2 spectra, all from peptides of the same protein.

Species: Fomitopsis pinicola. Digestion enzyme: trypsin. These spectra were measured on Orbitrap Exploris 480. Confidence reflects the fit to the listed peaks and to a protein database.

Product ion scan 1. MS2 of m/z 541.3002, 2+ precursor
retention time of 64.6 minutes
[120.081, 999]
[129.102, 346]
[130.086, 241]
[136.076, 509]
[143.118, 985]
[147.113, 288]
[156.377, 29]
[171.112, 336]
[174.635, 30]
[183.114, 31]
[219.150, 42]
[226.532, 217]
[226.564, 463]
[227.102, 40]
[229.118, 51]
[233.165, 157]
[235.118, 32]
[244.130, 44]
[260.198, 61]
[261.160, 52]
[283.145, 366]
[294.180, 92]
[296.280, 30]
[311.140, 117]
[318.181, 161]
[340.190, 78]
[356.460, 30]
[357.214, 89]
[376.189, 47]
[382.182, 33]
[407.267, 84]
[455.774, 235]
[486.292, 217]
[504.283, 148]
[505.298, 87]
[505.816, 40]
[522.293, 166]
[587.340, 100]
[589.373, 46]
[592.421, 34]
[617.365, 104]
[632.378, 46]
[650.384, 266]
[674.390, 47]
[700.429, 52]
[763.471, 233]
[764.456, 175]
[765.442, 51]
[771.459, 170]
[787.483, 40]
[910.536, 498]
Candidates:
1. YFALTPELK	confident
Assignments: 120.081: imm(F) | 136.076: imm(Y) | 283.145: a2 | 129.102: y1-H2O | 147.113: y1 | 130.086: y1-NH3 | 486.292: y4 | 771.459: y7 | 311.140: b2 | 587.340: y5 | 340.190: int(PEL) | 260.198: y2 | 700.429: y6 | 382.182: b3

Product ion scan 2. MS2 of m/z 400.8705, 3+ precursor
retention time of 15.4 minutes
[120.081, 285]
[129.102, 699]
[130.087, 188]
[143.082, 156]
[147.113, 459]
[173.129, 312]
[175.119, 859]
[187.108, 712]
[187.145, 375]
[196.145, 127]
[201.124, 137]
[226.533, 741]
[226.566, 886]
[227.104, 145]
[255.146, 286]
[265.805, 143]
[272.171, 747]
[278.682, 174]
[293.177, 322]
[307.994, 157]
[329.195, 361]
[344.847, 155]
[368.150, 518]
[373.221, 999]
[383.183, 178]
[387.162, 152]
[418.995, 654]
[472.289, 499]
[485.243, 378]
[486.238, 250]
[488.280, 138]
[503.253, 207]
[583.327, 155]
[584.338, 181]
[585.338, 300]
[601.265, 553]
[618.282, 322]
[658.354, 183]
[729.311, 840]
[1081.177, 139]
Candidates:
1. DVRDDQVTPR	confident
Assignments: 373.221: y3 | 175.119: y1 | 729.311: b6 | 272.171: y2 | 187.108: a2 | 601.265: b5 | 472.289: y4 | 485.243: y8-NH3^2 | 173.129: int(VT-CO) | 255.146: y2-NH3 | 486.238: b4 | 583.327: y5-NH3 | 387.162: int(RDD) | 201.124: int(VT)

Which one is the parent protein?
ER membrane protein complex subunit 1 (FOMPIDRAFT_1163474, S8E5L5, Fomitopsis schrenkii).

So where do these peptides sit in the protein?
DVRDDQVTPR (243-252), YFALTPELK (263-271).

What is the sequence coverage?
Sequence coverage is 2% (19 of 1005 residues).